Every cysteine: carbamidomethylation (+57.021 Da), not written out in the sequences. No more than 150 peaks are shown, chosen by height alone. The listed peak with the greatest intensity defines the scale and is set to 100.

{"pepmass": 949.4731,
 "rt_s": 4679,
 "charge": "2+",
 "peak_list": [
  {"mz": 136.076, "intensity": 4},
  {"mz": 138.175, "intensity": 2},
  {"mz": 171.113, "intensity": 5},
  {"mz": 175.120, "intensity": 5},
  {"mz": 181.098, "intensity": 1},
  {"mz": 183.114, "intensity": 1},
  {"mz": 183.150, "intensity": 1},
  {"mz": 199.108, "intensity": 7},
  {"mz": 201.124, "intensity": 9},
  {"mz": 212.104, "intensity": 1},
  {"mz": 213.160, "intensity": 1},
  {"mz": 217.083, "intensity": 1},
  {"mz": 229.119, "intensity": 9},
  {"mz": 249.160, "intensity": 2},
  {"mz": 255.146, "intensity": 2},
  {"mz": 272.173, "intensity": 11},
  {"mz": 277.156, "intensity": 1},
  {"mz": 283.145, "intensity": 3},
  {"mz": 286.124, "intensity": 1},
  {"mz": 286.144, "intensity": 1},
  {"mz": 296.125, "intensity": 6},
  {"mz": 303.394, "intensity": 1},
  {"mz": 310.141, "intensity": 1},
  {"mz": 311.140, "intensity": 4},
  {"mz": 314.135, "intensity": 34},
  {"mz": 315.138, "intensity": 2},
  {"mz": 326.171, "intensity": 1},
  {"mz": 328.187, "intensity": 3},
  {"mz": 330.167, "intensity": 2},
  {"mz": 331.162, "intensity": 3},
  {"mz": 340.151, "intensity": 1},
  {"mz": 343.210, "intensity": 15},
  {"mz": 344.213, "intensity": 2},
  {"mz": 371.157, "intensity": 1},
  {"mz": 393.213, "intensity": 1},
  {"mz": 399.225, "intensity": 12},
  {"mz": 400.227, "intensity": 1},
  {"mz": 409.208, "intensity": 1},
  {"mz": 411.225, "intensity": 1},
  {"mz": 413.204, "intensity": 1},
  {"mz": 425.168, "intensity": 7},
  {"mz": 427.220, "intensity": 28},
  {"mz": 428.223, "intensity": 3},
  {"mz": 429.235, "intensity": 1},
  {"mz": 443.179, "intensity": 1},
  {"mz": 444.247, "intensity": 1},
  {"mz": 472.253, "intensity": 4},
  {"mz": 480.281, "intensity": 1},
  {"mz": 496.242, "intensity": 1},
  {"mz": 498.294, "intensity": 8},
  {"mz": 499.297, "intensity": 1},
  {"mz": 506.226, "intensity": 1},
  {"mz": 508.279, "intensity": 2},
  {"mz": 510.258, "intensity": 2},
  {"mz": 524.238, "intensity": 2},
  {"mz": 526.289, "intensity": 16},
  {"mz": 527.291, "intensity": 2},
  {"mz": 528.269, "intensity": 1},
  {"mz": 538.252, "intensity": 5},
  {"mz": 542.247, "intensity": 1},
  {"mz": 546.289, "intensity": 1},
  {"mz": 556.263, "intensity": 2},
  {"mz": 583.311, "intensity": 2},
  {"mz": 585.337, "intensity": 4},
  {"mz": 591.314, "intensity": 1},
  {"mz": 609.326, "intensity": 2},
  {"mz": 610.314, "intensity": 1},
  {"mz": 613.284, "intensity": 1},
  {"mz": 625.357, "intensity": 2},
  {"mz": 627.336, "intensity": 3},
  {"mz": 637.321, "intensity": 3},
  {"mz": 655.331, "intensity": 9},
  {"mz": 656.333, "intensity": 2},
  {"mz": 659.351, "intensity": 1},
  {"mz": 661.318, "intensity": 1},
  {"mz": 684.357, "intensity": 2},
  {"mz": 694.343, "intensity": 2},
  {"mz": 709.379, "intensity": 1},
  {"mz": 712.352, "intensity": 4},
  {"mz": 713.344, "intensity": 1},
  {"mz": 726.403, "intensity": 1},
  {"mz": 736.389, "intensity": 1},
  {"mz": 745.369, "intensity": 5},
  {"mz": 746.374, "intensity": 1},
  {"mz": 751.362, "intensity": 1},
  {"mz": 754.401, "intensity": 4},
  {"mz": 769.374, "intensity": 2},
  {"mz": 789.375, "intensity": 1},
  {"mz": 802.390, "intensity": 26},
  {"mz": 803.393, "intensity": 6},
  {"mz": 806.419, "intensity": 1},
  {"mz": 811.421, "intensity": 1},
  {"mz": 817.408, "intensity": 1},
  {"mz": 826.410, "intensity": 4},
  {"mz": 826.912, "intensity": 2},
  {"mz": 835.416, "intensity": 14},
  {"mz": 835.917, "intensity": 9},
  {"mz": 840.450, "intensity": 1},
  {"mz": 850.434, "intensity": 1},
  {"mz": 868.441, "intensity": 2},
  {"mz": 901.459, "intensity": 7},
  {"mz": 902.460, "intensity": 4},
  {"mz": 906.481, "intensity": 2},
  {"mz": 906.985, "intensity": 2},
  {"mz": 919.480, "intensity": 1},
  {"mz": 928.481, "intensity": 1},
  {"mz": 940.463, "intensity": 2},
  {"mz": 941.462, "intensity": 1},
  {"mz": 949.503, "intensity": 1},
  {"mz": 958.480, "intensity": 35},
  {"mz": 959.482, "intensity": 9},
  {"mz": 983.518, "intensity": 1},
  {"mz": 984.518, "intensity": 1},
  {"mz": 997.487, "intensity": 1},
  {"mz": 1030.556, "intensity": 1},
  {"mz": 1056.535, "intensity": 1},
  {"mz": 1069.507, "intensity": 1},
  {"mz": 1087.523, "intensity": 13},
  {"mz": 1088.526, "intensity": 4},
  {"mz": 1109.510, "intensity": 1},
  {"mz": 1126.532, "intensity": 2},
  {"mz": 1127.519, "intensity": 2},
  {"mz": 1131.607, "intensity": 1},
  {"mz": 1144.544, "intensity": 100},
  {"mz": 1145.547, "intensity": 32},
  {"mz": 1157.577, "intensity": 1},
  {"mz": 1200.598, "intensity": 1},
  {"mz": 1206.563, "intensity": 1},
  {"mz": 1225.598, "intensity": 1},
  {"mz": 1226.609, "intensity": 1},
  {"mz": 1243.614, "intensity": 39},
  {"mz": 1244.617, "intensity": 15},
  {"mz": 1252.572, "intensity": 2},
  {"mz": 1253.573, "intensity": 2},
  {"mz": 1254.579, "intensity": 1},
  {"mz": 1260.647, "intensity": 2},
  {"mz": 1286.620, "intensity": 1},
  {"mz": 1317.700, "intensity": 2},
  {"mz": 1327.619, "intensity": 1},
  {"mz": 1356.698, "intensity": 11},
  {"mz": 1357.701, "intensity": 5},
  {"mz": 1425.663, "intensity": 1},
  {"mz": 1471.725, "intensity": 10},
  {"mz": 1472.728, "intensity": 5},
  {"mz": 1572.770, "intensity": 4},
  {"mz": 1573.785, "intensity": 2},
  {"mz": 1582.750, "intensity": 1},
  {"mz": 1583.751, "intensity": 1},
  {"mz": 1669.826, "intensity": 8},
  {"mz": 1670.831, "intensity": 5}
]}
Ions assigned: 1144.54 [y11], 1243.61 [y12], 958.48 [y9], 314.14 [internal-PTD], 1145.55 [y11 isotope], 427.22 [b4], 802.39 [y7], 526.29 [internal-PTDLV], 1244.62 [y12 isotope], 343.21 [y3], 835.42 [y16^2], 1087.52 [y10], 399.23 [a4], 272.17 [y2], 1356.70 [y13], 1471.73 [y14], 959.48 [y9 isotope], 655.33 [b6], 229.12 [b2], 201.12 [a2], 835.92 [y16^2 isotope], 1669.83 [y16], 901.46 [y8], 199.11 [internal-PT], 803.39 [y7 isotope], 296.13 [internal-PTD-H2O], 175.12 [y1], 1472.73 [y14 isotope], 1670.83 [y16 isotope], 171.11 [internal-PT-CO], 745.37 [y6], 1357.70 [y13 isotope], 585.34 [y5], 472.25 [y4], 1088.53 [y10 isotope], 902.46 [y8 isotope], 754.40 [b7], 1572.77 [y15], 826.41 [y16-H2O^2], 637.32 [b6-H2O], 428.22 [b4 isotope], 627.34 [a6], 328.19 [internal-DLV], 826.91 [y16-H2O^2 isotope], 1126.53 [y11-H2O], 330.17 [internal-TDL], 656.33 [b6 isotope], 1573.79 [y15 isotope], 527.29 [internal-PTDLV isotope], 524.24 [b5-H2O], 1127.52 [y11-NH3], 315.14 [internal-PTD isotope], 940.46 [b9], 344.21 [y3 isotope], 583.31 [internal-PTDLVG], 255.15 [y2-NH3], 542.25 [b5], 409.21 [b4-H2O], 181.10 [internal-PT-H2O], 736.39 [b7-H2O], 400.23 [a4 isotope], 443.18 [internal-EPTD], 411.23 [internal-LEAP], 1069.51 [y10-H2O], 1225.60 [y12-H2O], 746.37 [y6 isotope], 997.49 [b10], 1226.61 [y12-H2O isotope], 217.08 [internal-TD], 213.16 [internal-LV], 429.24 [internal-TDLV], 726.40 [a7], 326.17 [b3], 941.46 [b9 isotope], 811.42 [b8]
Best hit: VEPTDLVGEGVGCLEAPR
Reliability: confident, 99%
Mods: only the fixed ones | Elemental formula: C80H132N22O29S | Share of listed intensity explained: 84% | Backbone bonds with an ion: 16 of 17 | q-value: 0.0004 | Measured neutral mass: 1896.932 Da | Stretches of unproven order: V1-E2

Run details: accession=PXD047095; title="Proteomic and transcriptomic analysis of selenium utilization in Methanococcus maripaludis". Species of origin: Methanococcus maripaludis. The study asks which genes and proteins of the methanogenic archaeon Methanococcus maripaludis respond to selenium supply. Five replicate cultures grown with selenite (culture 0) were serially passaged eight times in selenium-free medium (cultures 1 to 8), and the proteome and transcriptome of selenium-adequate and selenium-depleted cells were compared. Selenium sources and putative transporter mutants were further tested with a reporter strain. Conditions of this sample: strain: JJ (DSM 2067); genome: CP026606; material: cells; medium: McSe medium. The digesting enzyme was trypsin. How were the spectra acquired? On Q Exactive, using HCD.